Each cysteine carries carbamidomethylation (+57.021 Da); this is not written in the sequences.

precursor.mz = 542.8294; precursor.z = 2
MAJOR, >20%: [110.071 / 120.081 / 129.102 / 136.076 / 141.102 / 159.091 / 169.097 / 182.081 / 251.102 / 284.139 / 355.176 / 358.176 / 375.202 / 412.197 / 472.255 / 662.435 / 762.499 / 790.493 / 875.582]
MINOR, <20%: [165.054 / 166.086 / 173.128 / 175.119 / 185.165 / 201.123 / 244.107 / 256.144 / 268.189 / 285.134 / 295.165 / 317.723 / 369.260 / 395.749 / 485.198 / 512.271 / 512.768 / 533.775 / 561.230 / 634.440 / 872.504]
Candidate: LVRPPVQIY
Estimated confidence: firm
Modified residues: none
Elemental formula: C52H85N13O12
Calculated mass: 1083.6441 Da
Mass error: +0.2 ppm
Cleavages seen: 5 of 8
Peptide ends: one end was not made by the enzyme
Fragment assignments: {"Y immonium": 136.08, "y1": 182.08, "a2": 185.17, "y2": 295.17, "b3": 369.26, "b7++": 395.75, "a6": 634.44, "b6": 662.44, "a7": 762.50, "b7": 790.49, "y7": 872.50}

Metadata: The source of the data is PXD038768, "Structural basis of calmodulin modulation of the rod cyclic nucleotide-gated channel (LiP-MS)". The sample material stems from Bos taurus. Protein digestion was performed with trypsin. Instrument used: Orbitrap Exploris 480. Fragmentation used: HCD.